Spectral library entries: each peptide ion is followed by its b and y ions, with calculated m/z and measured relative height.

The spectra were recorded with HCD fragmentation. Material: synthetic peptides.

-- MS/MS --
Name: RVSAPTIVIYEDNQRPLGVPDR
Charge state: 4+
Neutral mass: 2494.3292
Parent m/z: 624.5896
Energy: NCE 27
M/Z,rel_int,Ion
175.119,8,y1
363.219,6,b7(2+)
387.199,2,y3
412.753,15,b8(2+)
414.246,4,b4
469.295,4,b9(2+)
520.258,4,y13(3+)
557.953,4,y14(3+)
576.318,12,y10(2+)
612.346,21,b6
633.831,21,y11(2+)
698.352,35,y12(2+)
725.430,46,b7
753.425,6,y7
779.884,100,y13(2+)
824.499,33,b8
836.426,54,y14(2+)
885.960,21,y15(2+)
937.583,8,b9

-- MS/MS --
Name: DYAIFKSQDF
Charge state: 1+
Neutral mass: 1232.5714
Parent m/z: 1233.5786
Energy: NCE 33
M/Z,rel_int,Ion
166.086,2,y1
279.098,35,b2
281.113,1,y2
350.135,100,b3
409.172,2,y3
463.219,25,b4
496.204,2,y4
610.287,5,b5
624.299,21,y5
771.367,13,y6
825.414,9,b7
884.451,2,y7
953.473,2,b8
1068.500,3,b9

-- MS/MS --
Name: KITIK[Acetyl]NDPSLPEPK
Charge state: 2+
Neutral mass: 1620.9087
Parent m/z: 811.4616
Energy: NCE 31
M/Z,rel_int,Ion
147.113,15,y1
242.186,9,b2
244.166,100,y2
456.318,8,b4
470.261,71,y4
583.345,5,y5
583.806,4,y10(2+)
626.424,9,b5
767.430,93,y7
855.493,47,b7
882.457,11,y8
996.500,23,y9
1039.578,9,b9
1152.662,27,b10
1166.605,45,y10
1279.689,11,y11
1378.758,26,b12
1380.737,37,y12
1493.821,5,y13

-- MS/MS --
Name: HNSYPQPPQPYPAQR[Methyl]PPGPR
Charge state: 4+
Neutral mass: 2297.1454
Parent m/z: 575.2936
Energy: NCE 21
M/Z,rel_int,Ion
300.132,3,b5(2+)
364.162,10,b6(2+)
412.688,5,b7(2+)
417.232,3,y11(3+)
461.214,2,b8(2+)
495.286,4,y9(2+)
502.204,11,b4
524.620,100,y14(3+)
599.257,1,b5
625.344,37,y11(2+)
689.373,3,y12(2+)
727.316,49,b6
737.899,31,y13(2+)
786.426,25,y14(2+)
1049.480,1,b9

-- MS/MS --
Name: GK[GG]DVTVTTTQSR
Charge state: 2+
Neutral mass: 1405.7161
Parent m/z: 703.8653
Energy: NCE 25
M/Z,rel_int,Ion
262.151,6,y2
300.167,35,b2
390.210,7,y3
415.194,24,b3
491.257,13,y4
514.262,36,b4
592.305,19,y5
615.310,22,b5
675.355,14,y11(2+)
693.353,77,y6
714.378,40,b6
792.421,46,y7
815.426,11,b7
893.469,100,y8
916.473,6,b8
992.537,37,y9
1107.564,86,y10

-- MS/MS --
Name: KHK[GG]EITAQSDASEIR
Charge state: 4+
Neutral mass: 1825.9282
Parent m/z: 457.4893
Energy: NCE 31
M/Z,rel_int,Ion
175.119,17,y1
252.642,6,y4(2+)
266.161,6,b2
288.161,3,y5(2+)
288.203,54,y2
319.174,3,b4(2+)
350.861,2,b8(3+)
375.716,9,b5(2+)
417.246,56,y3
426.240,30,b6(2+)
461.759,68,b7(2+)
504.278,100,y4
525.788,25,b8(2+)
569.304,8,b9(2+)
575.315,78,y5
626.818,16,b10(2+)
637.342,7,b4
662.336,3,b11(2+)
690.342,22,y6
750.426,15,b5
777.374,21,y7
851.473,8,b6
922.510,10,b7

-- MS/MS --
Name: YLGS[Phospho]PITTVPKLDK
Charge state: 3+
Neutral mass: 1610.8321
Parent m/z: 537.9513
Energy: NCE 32
M/Z,rel_int,Ion
147.113,12,y1
262.140,9,y2
277.155,23,b2
300.689,9,y5(2+)
334.176,1,b3
350.224,1,y6(2+)
375.224,13,y3
400.747,1,y7(2+)
451.271,7,y8(2+)
503.319,5,y4
507.813,2,y9(2+)
556.340,22,y10(2+)
600.372,100,y5
668.350,4,y12(2+)
699.440,15,y6
711.311,2,b6
724.892,2,y13(2+)
800.488,23,y7
901.535,53,y8
1014.619,12,y9
1111.672,3,y10

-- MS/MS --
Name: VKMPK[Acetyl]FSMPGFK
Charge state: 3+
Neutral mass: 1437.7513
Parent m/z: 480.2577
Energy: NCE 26
M/Z,rel_int,Ion
147.113,4,y1
224.631,15,y4(2+)
228.171,13,b2
290.152,2,y5(2+)
294.181,6,y2
313.688,18,b5(2+)
351.203,7,y3
359.211,14,b3
387.223,3,b6(2+)
407.202,3,y7(2+)
430.739,7,b7(2+)
448.255,100,y4
456.264,2,b4
492.255,4,y8(2+)
540.781,42,y9(2+)
579.296,21,y5
606.301,32,y10(2+)
626.369,19,b5
666.328,56,y6
670.349,38,y11(2+)
773.438,4,b6
813.396,41,y7
860.470,10,b7
983.502,3,y8
991.510,3,b8
1080.555,8,y9

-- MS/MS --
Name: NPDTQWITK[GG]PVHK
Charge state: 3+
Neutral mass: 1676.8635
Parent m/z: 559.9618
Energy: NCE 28
M/Z,rel_int,Ion
147.113,13,y1
212.103,11,b2
240.650,4,y4(2+)
284.172,15,y2
327.130,5,b3
361.719,15,y5(2+)
383.240,2,y3
412.243,48,y6(2+)
428.178,5,b4
468.785,31,y7(2+)
480.293,92,y4
556.236,20,b5
561.825,31,y8(2+)
625.854,8,y9(2+)
676.378,15,y10(2+)
722.431,22,y5
733.891,25,y11(2+)
742.315,30,b6
766.386,2,b12(2+)
782.418,34,y12(2+)
823.478,100,y6
855.400,8,b7
936.562,16,y7
956.447,2,b8
1122.642,7,y8